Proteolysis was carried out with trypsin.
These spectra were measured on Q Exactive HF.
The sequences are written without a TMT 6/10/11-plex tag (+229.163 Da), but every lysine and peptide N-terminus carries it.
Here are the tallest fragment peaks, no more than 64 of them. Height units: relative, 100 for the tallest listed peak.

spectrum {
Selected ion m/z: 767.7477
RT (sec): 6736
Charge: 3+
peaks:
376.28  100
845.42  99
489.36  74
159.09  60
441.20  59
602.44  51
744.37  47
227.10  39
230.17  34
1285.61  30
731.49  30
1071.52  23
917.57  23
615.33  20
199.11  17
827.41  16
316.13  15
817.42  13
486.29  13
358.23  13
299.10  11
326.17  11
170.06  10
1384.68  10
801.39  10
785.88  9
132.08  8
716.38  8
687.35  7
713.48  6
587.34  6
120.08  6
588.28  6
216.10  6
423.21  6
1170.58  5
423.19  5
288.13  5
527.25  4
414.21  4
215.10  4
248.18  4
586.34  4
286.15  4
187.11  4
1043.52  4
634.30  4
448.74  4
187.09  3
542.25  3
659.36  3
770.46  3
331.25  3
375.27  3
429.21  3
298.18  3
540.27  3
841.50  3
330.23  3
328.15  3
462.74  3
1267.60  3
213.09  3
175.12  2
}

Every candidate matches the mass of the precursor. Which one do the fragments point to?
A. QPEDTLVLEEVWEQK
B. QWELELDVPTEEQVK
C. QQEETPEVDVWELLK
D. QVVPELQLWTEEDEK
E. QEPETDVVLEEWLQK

Selected: C, QQEETPEVDVWELLK. b and y ions that find a matching peak: 2 for A, 2 for B, 14 for C, 2 for D and 2 for E.

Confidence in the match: confident
Peaks accounted for:
- y1+, 376.28
- y2+, 489.36
- y3+, 602.44
- y4+, 731.49
- y5+, 917.57
- b1+, 358.23
- b2+, 486.29
- b3+, 615.33
- b4+, 744.37
- b5+, 845.42
- b7+, 1071.52
- b8+, 1170.58
- b9+, 1285.61
- b10+, 1384.68
- y4-H2O+, 713.48
- b5-H2O+, 827.41
- b9-H2O+, 1267.60
- a1+, 330.23
- a3+, 587.34
- a4+, 716.38
- a5+, 817.42
- a7+, 1043.52
- int VD-CO, 187.11
- int TP, 199.11
- int VD, 215.10
- int PE, 227.10
- int VW, 286.15
- int WE-CO, 288.13
- int WE, 316.13
- int PEV, 326.17
- int ETP, 328.15
- int WEL, 429.21
- int PEVD, 441.20
- int PEVDV, 540.27
- immonium W, 159.09
- whole tag, 230.17